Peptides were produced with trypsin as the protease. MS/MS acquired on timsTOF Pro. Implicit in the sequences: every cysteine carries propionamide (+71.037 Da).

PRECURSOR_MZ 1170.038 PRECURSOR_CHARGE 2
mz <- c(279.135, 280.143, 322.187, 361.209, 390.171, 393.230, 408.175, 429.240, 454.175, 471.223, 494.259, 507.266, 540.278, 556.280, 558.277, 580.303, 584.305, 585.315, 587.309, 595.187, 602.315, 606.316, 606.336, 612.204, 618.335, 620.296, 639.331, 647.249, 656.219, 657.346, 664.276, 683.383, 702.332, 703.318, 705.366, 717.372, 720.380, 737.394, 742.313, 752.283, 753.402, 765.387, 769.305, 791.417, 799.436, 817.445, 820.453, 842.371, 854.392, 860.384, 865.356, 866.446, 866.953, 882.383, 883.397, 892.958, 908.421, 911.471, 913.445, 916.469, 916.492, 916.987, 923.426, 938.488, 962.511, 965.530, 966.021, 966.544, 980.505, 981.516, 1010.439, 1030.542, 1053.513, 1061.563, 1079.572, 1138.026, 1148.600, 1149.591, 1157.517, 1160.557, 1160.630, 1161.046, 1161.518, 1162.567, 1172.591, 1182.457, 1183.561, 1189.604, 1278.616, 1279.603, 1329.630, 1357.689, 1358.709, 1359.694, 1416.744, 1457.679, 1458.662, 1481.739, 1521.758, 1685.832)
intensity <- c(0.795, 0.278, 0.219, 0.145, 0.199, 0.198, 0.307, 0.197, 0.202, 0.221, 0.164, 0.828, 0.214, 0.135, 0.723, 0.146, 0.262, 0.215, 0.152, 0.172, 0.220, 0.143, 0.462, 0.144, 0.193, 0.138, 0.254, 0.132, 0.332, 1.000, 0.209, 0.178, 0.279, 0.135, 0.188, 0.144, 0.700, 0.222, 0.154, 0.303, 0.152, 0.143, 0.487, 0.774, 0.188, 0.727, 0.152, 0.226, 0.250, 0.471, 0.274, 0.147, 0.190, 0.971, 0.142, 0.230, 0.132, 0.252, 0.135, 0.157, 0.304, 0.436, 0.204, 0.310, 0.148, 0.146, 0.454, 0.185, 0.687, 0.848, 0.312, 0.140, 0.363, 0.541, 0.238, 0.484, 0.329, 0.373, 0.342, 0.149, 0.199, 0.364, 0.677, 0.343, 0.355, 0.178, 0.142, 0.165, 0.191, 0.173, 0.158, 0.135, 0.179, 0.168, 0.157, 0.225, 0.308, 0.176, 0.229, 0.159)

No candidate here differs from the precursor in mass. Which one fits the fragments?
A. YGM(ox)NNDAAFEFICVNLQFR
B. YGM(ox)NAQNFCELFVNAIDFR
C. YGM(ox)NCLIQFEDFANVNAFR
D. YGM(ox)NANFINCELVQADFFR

YGM(ox)NCLIQFEDFANVNAFR, option C.

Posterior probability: 99%
Peaks accounted for:
322.187	y2
393.230	y3
507.266	y4
606.336	y5
656.219	b5
720.380	y6
752.283	b6-NH3
769.305	b6
791.417	y7
854.392	a7
865.356	b7-NH3
882.383	b7
938.488	y8
1010.439	b8
1053.513	y9
1157.517	b9
1161.046	precursor-H2O(2+)
1161.518	precursor-NH3(2+)
1329.630	y11
1457.679	y12